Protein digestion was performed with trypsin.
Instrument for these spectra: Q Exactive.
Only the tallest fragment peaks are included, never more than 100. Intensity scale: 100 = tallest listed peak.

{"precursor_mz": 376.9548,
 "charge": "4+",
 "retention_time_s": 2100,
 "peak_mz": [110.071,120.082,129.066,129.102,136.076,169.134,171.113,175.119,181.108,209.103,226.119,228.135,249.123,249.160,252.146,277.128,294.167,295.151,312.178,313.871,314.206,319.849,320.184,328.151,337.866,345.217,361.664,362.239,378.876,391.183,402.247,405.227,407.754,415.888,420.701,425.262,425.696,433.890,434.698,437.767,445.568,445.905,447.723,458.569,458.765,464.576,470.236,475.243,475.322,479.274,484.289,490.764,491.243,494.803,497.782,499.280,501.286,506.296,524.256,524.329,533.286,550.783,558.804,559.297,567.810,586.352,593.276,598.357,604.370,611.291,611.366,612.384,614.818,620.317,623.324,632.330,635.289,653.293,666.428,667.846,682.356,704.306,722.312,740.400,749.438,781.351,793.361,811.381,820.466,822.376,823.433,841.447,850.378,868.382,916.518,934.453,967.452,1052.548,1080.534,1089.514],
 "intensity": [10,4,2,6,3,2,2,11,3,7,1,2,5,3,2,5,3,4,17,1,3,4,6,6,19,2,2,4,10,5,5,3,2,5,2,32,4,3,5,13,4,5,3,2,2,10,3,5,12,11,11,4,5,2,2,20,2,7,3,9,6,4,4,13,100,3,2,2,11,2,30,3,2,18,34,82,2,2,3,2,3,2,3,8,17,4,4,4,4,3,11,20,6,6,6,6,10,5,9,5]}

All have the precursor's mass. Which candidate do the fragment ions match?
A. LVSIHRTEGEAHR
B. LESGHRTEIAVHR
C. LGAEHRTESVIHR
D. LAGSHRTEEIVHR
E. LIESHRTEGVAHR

Option: C; peptide: LGAEHRTESVIHR.

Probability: 99%
Matched peaks:
y1+ 175.119
y2+ 312.178
y3+ 425.262
y4+ 524.329
y5+ 611.366
y6+ 740.400
y7+ 841.447
y8++ 499.280
y9++ 567.810
y9+++ 378.876
y10++ 632.330
y11++ 667.846
y11+++ 445.568
y12+++ 464.576
b2+ 171.113
b8++ 447.723
b9++ 491.243
b10+ 1080.534
y2-H2O+ 294.167
y2-NH3+ 295.151
y7-H2O+ 823.433
y8-NH3++ 490.764
y9-H2O++ 558.804
y9-NH3++ 559.297
y10-H2O++ 623.324
a10+ 1052.548
internal-GA 129.066
internal-EHRT 524.256
imm H 110.071
y11+++ M+1 445.905